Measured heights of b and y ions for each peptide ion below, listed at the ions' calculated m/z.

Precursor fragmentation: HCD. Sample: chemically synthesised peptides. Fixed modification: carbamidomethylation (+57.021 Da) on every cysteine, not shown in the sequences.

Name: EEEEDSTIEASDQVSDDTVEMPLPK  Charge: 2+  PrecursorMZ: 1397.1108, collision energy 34
147.113; 9 "y1"
244.166; 100 "y2"
259.092; 33 "b2"
357.250; 11 "y3"
388.135; 18 "b3"
454.302; 86 "y4"
585.343; 32 "y5"
632.205; 14 "b5"
714.385; 25 "y6"
813.454; 12 "y7"
914.502; 22 "y8"
1029.529; 14 "y9"
1231.588; 31 "y11"
1330.656; 16 "y12"
1573.741; 15 "y14"
1660.773; 14 "y15"
1860.853; 12 "y17"

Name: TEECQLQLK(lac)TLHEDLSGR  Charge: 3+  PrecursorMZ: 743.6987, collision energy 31
175.119; 31 "y1"
231.098; 100 "b2"
232.140; 4 "y2"
319.172; 11 "y3"
360.140; 24 "b3"
407.196; 16 "y7++"
432.257; 28 "y4"
463.738; 6 "y8++"
514.262; 21 "y9++"
547.283; 10 "y5"
614.320; 35 "y10++"
670.862; 38 "y11++"
676.326; 30 "y6"
708.856; 1 "b11++"
734.891; 17 "y12++"
791.433; 46 "y13++"
813.385; 35 "y7"
841.906; 35 "b13++"
855.463; 23 "y14++"
926.469; 14 "y8"
955.962; 12 "b15++"
999.999; 1 "y16++"
1027.517; 29 "y9"
1227.633; 14 "y10"
1340.717; 17 "y11"
1468.775; 6 "y12"
1581.859; 3 "y13"

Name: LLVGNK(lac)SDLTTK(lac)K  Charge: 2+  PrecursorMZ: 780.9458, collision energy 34
147.113; 11 "y1"
227.175; 95 "b2"
326.244; 4 "b3"
347.229; 22 "y2"
383.265; 2 "b4"
448.277; 27 "y3"
497.308; 3 "b5"
532.795; 5 "y8++"
549.324; 27 "y4"
589.817; 4 "y9++"
618.328; 3 "y10++"
662.408; 24 "y5"
667.862; 14 "y11++"
697.424; 3 "b6"
724.404; 2 "y12++"
777.435; 26 "y6"
864.467; 64 "y7"
899.483; 2 "b8"
1064.583; 23 "y8"
1178.626; 15 "y9"
1235.648; 100 "y10"
1334.716; 35 "y11"
1447.800; 2 "y12"

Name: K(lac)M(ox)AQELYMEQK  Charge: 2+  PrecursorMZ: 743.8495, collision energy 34
147.113; 75 "y1"
275.171; 33 "y2"
348.159; 49 "b2"
404.214; 24 "y3"
419.196; 21 "b3"
535.254; 55 "y4"
547.254; 21 "b4"
676.297; 16 "b5"
698.318; 47 "y5"
789.381; 12 "b6"
811.402; 26 "y6"
940.444; 62 "y7"
1068.503; 19 "y8"
1139.540; 100 "y9"
1286.576; 15 "y10"

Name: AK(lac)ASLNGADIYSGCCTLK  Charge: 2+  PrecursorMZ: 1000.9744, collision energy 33
147.113; 6 "y1"
260.197; 3 "y2"
272.160; 100 "b2"
343.198; 54 "b3"
361.245; 5 "y3"
430.230; 14 "b4"
543.314; 4 "b5"
965.456; 1 "y17++"
1216.534; 14 "y10"
1458.635; 30 "y13"

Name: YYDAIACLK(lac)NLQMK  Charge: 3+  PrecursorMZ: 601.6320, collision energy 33
136.075; 100 "Y immonium"
147.113; 20 "y1"
278.153; 21 "y2"
327.134; 8 "b2"
406.212; 12 "y3"
442.161; 26 "b3"
513.198; 20 "b4"
519.296; 14 "y4"
626.282; 9 "b5"
633.339; 41 "y5"
697.319; 7 "b6"
833.455; 42 "y6"
946.539; 21 "y7"

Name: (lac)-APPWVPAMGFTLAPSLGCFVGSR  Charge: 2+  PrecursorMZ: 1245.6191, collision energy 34
175.119; 44 "y1"
241.118; 48 "b2"
338.171; 26 "b3"
1925.929; 100 "b18"

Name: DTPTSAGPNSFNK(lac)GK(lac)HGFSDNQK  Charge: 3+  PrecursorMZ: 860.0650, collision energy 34
147.113; 32 "y1"
217.082; 31 "b2"
275.171; 21 "y2"
389.214; 67 "y3"
466.715; 18 "y8++"
504.241; 18 "y4"
591.273; 50 "y5"
695.318; 15 "b13++"
738.342; 13 "y6"
752.363; 22 "y12++"
795.363; 90 "y7"
869.413; 29 "y14++"
932.422; 94 "y8"
974.961; 69 "y16++"
994.461; 25 "b18++"
1003.472; 100 "y17++"
1038.990; 42 "y18++"
1082.506; 56 "y19++"
1132.538; 18 "y9"
1189.560; 57 "y10"
1389.676; 21 "y11"
1503.719; 31 "y12"
1737.819; 15 "y14"

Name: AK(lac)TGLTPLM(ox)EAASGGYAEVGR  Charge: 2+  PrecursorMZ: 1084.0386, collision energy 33
175.119; 56 "y1"
232.140; 34 "y2"
272.160; 100 "b2"
331.209; 35 "y3"
373.208; 77 "b3"
430.230; 20 "b4"
531.289; 28 "y5"
543.314; 14 "b5"
644.361; 21 "b6"
694.352; 17 "y6"
762.362; 14 "y15++"
808.395; 50 "y8"
895.427; 51 "y9"
966.464; 60 "y10"
1037.501; 37 "y11"
1166.544; 40 "y12"
1523.716; 62 "y15"

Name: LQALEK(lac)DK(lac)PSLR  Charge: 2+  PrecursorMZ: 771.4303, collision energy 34
175.119; 32 "y1"
242.150; 69 "b2"
288.203; 6 "y2"
313.187; 66 "b3"
472.288; 63 "y4"
615.340; 4 "y9++"
672.404; 62 "y5"
787.431; 42 "y6"
987.547; 51 "y7"
1116.589; 77 "y8"
1229.674; 56 "y9"
1300.711; 100 "y10"

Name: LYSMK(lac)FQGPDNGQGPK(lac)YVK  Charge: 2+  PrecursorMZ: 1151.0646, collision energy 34
147.113; 55 "y1"
246.181; 21 "y2"
277.155; 42 "b2"
364.187; 41 "b3"
409.245; 22 "y3"
706.413; 33 "y5"
763.435; 100 "y6"
948.515; 31 "y8"
1274.638; 35 "y11"
1331.659; 69 "y12"
1606.786; 42 "y14"

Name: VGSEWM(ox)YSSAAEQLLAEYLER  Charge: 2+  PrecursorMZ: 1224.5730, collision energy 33
175.119; 52 "y1"
244.129; 11 "b3"
304.162; 18 "y2"
373.172; 15 "b4"
417.246; 24 "y3"
559.251; 8 "b5"
580.309; 70 "y4"
706.286; 25 "b6"
709.352; 34 "y5"
780.389; 74 "y6"
869.350; 7 "b7"
893.473; 47 "y7"
1006.557; 32 "y8"
1134.615; 45 "y9"
1263.658; 55 "y10"
1334.695; 81 "y11"
1405.732; 60 "y12"
1492.764; 83 "y13"
1579.796; 100 "y14"
1742.859; 66 "y15"